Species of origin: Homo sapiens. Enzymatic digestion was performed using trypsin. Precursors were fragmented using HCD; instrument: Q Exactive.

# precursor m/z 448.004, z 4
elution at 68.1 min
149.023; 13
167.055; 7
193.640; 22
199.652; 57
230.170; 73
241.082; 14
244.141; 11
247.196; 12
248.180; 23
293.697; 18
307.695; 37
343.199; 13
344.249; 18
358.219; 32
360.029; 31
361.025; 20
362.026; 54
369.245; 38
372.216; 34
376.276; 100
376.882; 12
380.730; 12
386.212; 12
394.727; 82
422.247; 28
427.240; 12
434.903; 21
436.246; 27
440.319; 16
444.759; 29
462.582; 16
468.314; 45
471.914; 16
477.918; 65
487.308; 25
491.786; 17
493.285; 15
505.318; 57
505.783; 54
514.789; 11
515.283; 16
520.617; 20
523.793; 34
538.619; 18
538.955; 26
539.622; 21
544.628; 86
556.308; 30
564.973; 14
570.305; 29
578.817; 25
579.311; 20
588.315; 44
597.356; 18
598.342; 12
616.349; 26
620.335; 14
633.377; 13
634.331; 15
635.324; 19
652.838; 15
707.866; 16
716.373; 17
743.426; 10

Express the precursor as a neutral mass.
Result 1787.987 Da; calc: (m/z − 1.00728) × 4.

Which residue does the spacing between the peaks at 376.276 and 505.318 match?
Taking the difference yields 129.042, in agreement with glutamate (E), residue mass 129.043.

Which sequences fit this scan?
[+229.1629]-RVEEQREQEK[+229.1629], 99%

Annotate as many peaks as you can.
193.640 = b1(2+) | 230.170 = whole tag | 307.695 = b3(2+) | 343.199 = b6(3+) | 372.216 = b4(2+) | 376.276 = y1 | 386.212 = b7(3+) | 427.240 = b5-18(2+) | 436.246 = b5(2+) | 468.314 = b2-17 | 471.914 = b9(3+) | 487.308 = y2-18 | 505.318 = y2 | 505.783 = b6-17(2+) | 514.789 = y6-18(2+) | 515.283 = y6-17(2+) | 523.793 = y6(2+) | 570.305 = b7-17(2+) | 578.817 = b7(2+) | 579.311 = y7-18(2+) | 588.315 = y7(2+) | 597.356 = b3-17 | 616.349 = y3-17 | 633.377 = y3 | 634.331 = b8-17(2+) | 652.838 = y8(2+) | 743.426 = b4